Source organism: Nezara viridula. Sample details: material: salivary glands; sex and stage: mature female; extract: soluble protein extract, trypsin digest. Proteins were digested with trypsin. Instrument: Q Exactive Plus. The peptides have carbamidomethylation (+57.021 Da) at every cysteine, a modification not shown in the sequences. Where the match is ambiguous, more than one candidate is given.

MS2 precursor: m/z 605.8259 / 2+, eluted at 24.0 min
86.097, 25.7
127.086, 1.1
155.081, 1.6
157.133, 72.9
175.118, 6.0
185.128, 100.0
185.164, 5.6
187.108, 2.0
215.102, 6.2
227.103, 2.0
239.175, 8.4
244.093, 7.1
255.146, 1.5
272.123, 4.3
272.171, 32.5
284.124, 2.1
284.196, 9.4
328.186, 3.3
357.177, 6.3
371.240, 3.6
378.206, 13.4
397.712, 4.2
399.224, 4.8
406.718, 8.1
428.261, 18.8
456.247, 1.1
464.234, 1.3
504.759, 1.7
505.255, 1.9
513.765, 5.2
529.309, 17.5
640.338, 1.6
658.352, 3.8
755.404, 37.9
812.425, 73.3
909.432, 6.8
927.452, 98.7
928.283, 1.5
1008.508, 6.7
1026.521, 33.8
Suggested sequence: ALVDGPETGVPR - almost certain, 99%
Mods: none
Molecular formula: C52H87N15O18
Calculated mass: 1209.6354 Da
Share of listed intensity explained: 94%
Backbone bonds with an ion: 10 of 11
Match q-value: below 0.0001
Protein's organism: Nezara viridula
Order not fixed by the main ion series: A1-L2
Peak identities: y1 (175.118), y2 (272.171), y3 (371.240), y4 (428.261), y5 (529.309), y6 (658.352), y7 (755.404), y7^2+ (378.206), y8 (812.425), y8^2+ (406.718), y9 (927.452), y9^2+ (464.234), y10 (1026.521), y10^2+ (513.765), b2 (185.128), b3 (284.196), b4 (399.224), b5 (456.247), y2-NH3 (255.146), y6-H2O (640.338), y8-H2O^2+ (397.712), y10-H2O (1008.508), y10-H2O^2+ (504.759), y10-NH3^2+ (505.255), a2 (157.133), internal GP-CO (127.086), internal GP (155.081), internal VD-CO (187.108), internal VD (215.102), internal PE (227.103), internal VDG (272.123), internal GPE (284.124), internal LVD (328.186), L/I immonium (86.097)